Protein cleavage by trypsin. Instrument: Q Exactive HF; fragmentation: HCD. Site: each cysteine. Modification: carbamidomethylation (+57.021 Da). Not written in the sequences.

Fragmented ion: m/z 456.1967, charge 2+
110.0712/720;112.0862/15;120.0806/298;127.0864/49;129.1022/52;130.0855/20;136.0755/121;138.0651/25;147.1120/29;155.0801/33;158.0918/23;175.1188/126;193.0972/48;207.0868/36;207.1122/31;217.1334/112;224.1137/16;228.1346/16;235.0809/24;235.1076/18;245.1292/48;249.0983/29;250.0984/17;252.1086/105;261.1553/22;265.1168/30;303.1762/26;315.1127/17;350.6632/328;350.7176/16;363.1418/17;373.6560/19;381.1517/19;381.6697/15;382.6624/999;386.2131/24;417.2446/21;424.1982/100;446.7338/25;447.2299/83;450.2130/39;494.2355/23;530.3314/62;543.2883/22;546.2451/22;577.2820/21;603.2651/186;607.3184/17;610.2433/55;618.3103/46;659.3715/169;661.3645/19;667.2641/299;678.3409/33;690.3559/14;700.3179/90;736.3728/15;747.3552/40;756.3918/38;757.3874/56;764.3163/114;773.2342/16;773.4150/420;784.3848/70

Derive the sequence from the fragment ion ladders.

The 2+ precursor at m/z 456.1967 corresponds to a neutral mass of 910.379 Da.

y ladder, starting at 19.018 for water plus a proton, read from the C-terminus:
y1 175.1188: +156.1010 = R
y ion 303.1762: +128.0574 = possibly Q, or A + G
y ion 450.2130: +147.0368 = M(+15.99)
y ion 610.2433: +160.0303 = C(+57.02)
y ion 667.2641: +57.0208 = G
y ion 764.3163: +97.0522 = P
MH+ minus the last y ion: 147.07 = F

Reading, N- to C-terminus: FPGCM[+15.9949]{128.0574}R (unresolved stretches are given as masses).

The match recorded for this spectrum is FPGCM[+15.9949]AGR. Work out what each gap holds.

AG weighs 128.059, for the gap of 128.0574.
The whole peptide comes to 910.379 Da, against 910.379 measured.

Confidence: 0.99
Ions assigned:
175.1188: y1
303.1762: y3
450.2130: y4
610.2433: y5
667.2641: y6
764.3163: y7
382.6624: y7++
245.1292: b2
158.0918: y1-NH3
386.2131: y4-CH4SO
546.2451: y5-CH4SO
603.2651: y6-CH4SO
700.3179: y7-CH4SO
350.6632: y7-CH4SO++
217.1334: a2
424.1982: precursor-CH4SO++
315.1127: internal-PGC
112.0862: imm(R-NH3)
120.0806: imm(F)
Probably mixed in: HNELLER/2 at m/z 455.74, with b2 252.1086, b3 381.1517, y3 417.2446, b4 494.2355, y4 530.3314, b5 607.3184, y5 659.3715, y6 773.4150